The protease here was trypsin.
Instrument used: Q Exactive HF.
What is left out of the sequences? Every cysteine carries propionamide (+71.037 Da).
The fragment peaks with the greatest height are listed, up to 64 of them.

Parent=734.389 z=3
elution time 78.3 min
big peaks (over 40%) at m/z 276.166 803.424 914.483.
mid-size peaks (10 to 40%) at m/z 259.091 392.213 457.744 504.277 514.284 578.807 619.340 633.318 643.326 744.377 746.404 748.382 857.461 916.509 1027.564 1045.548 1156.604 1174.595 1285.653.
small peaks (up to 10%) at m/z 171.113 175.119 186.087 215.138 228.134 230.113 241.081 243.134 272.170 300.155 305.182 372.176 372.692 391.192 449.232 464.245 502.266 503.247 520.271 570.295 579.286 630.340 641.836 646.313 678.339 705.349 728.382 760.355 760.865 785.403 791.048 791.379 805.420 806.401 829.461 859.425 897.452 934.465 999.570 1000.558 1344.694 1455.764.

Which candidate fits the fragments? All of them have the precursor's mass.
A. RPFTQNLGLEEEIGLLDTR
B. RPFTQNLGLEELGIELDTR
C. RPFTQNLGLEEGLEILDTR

B (RPFTQNLGLEELGIELDTR).

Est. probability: 0.99
Peak assignments: 171.11 int. LG | 175.12 y1 | 215.14 int. LE-CO | 228.13 int. NL | 230.11 int. TQ | 241.08 int. EE-H2O | 243.13 int. LE | 259.09 int. EE | 276.17 y2 | 300.16 int. GLE | 372.18 int. LEE | 372.69 b6 2+ | 391.19 y3 | 449.23 b8-NH3 2+ | 457.74 b8 2+ | 504.28 y4 | 514.28 b9 2+ | 570.30 b10-NH3 2+ | 578.81 b10 2+ | 579.29 y10-NH3 2+ | 630.34 b5 | 633.32 y5 | 643.33 b11 2+ | 728.38 b13 2+ | 744.38 b6 | 746.40 y6 | 803.42 y7 | 829.46 a7 | 857.46 b7 | 897.45 b8-NH3 | 914.48 b8 | 916.51 y8 | 999.57 a9 | 1027.56 b9 | 1045.55 y9 | 1156.60 b10 | 1174.60 y10 | 1285.65 b11 | 1344.69 y12 | 1455.76 b13